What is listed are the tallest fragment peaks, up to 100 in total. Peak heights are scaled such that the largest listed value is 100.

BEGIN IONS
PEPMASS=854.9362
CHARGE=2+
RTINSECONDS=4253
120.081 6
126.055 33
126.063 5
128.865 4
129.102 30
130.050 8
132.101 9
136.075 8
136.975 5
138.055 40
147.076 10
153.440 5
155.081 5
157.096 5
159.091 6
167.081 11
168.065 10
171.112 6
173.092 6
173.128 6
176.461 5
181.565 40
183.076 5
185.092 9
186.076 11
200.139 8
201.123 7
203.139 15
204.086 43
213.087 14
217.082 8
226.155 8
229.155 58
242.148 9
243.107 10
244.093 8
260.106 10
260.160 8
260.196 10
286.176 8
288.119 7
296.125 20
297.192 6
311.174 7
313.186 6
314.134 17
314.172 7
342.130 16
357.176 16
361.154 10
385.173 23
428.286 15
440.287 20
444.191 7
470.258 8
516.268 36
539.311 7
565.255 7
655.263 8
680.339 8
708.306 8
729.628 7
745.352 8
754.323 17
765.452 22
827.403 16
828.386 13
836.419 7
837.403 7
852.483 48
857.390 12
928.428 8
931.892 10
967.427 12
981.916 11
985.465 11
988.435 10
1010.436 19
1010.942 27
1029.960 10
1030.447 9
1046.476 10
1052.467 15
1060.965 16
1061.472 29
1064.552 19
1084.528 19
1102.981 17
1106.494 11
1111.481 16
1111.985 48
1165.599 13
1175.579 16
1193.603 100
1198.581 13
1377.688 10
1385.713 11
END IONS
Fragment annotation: {"b11": 1193.603, "b8": 852.483, "y5": 516.268, "int. PSEA": 385.173, "b7": 765.452, "b4": 440.287, "int. EPS-H2O": 296.125, "b10": 1064.552, "int. EPS": 314.134, "int. PDE": 342.130, "y2": 203.139, "y8": 857.390, "b13": 1377.688, "y1": 132.101, "b2": 226.155, "b13-H2O++": 680.339, "b14-NH3++": 745.352, "y3-H2O": 314.172, "int. SEA": 288.119}
Shortlist:
#1 KPTLPDLSPDEPSEAL (99%)
PTMs: none
Share of listed intensity explained: 28%
Backbone bonds with an ion: 9 of 15
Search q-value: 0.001
Taxon: Homo sapiens
Observed mass: 1707.858 Da
Order taken from the database: K1-P2, T3-L4, P5-L7, P9-D10, P12-S13

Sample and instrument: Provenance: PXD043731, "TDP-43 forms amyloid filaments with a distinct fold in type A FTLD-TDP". The sample derives from Homo sapiens. The protease used was chymotrypsin. Spectra were acquired by HCD fragmentation; the instrument was Orbitrap Eclipse.